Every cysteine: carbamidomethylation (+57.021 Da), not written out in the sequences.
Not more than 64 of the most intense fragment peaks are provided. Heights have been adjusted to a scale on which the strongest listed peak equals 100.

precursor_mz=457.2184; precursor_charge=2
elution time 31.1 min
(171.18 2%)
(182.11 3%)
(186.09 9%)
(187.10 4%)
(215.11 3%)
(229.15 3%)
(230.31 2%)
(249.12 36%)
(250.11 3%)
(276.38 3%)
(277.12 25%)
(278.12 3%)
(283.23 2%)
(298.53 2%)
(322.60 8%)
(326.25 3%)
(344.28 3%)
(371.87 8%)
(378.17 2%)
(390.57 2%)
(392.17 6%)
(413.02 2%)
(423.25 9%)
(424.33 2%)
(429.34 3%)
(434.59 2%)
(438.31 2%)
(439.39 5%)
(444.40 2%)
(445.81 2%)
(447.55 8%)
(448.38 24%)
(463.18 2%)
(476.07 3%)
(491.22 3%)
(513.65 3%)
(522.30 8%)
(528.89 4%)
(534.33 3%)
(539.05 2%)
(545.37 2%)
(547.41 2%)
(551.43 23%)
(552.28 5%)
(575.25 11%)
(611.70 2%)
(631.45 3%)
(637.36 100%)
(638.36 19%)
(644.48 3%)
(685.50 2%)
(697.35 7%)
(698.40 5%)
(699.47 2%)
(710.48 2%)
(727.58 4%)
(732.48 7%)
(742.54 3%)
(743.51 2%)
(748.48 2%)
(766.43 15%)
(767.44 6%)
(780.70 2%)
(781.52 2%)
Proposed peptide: FEDVFEK
Probability: 0.99
Formula: C43H60N8O14 | Theoretical neutral mass: 912.4229 Da | Mass error: -0.7 ppm | From protein: Glutamyl-tRNA(Gln) amidotransferase subunit A (gatA, O06491) | Protein positions: 389-395 | Measured neutral mass: 912.422 Da | Cleavage: one end was not made by the enzyme | Order not shown by the fragments: E6-K7
Matched peaks: y3 = 423.25 | y4 = 522.30 | y5 = 637.36 | y6 = 766.43 | b2 = 277.12 | b3 = 392.17 | b4 = 491.22 | b5 = 638.36 | a2 = 249.12 | parent-H2O^2+ = 448.38 | y3 13C = 424.33

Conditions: In terms of species, the sample is from Bacillus subtilis subsp. subtilis str. 168. Conditions of this sample: strain: 168 trp+; material: cells (intracellular proteins); extract: Lys-C digest; method: LTQ Orbitrap Elite, CID. Acquired with CID fragmentation. Expect fragment mass errors of up to 0.5 m/z.